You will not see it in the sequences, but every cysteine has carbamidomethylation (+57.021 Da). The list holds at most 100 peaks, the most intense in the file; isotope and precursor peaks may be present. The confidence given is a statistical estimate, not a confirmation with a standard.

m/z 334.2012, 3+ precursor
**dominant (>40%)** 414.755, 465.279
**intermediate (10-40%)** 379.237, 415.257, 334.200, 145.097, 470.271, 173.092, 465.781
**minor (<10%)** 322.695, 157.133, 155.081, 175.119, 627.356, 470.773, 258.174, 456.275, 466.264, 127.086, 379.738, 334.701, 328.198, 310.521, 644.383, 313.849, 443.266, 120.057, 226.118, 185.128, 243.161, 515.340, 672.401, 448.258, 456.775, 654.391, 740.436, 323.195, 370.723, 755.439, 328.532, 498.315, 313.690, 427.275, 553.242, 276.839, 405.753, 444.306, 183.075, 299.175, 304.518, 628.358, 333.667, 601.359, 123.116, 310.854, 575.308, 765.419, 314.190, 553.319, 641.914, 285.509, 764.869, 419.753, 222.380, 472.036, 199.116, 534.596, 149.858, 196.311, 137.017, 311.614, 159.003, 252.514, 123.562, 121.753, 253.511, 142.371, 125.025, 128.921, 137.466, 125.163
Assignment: ATAIEALRR
Assignment confidence: 99%
PTMs: none
Formula: C42H77N15O13
Theoretical neutral mass: 999.5825 Da
Precursor error: -0.8 ppm
Marked peaks: 414.755 [y7++], 465.279 [y8++], 379.237 [y6++], 415.257 [y7++ iso1], 334.200 [parent+++], 145.097 [a2], 470.271 [internal-EALR], 173.092 [b2], 465.781 [y8++ iso1], 322.695 [y5++], 157.133 [internal-AI-CO], 155.081 [b2-H2O], 175.119 [y1], 627.356 [y5-NH3], 258.174 [y4++], 456.275 [y8-H2O++], 379.738 [y6++ iso1], 328.198 [parent-H2O+++], 310.521 [y8+++], 644.383 [y5], 226.118 [b3-H2O], 185.128 [internal-AI], 515.340 [y4], 456.775 [y8-H2O++ iso1], 740.436 [y6-NH3], 323.195 [y5++ iso1], 370.723 [y6-NH3++], 328.532 [parent-H2O+++ iso1], 498.315 [y4-NH3], 313.690 [y5-H2O++], 427.275 [y3-NH3], 276.839 [y7+++], 405.753 [y7-H2O++], 444.306 [y3], 628.358 [y5-NH3 iso1], 310.854 [y8+++ iso1], 314.190 [y5-H2O++ iso1]

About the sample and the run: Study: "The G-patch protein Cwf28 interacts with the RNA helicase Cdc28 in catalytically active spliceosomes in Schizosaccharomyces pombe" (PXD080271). The sample under study is from Schizosaccharomyces pombe. Conditions of this sample: strain: h- cwf28-TAP::KanMX4; genotype: Cwf28 C-terminally TAP-tagged; material: tandem affinity purification eluate from cells; treatment: bait: Cwf28-TAP; medium: YE + 5S, 32 °C; extract: tandem affinity purification, tryptic digest. Digest: trypsin. Mass spectrometer LTQ Orbitrap Elite, fragmentation HCD.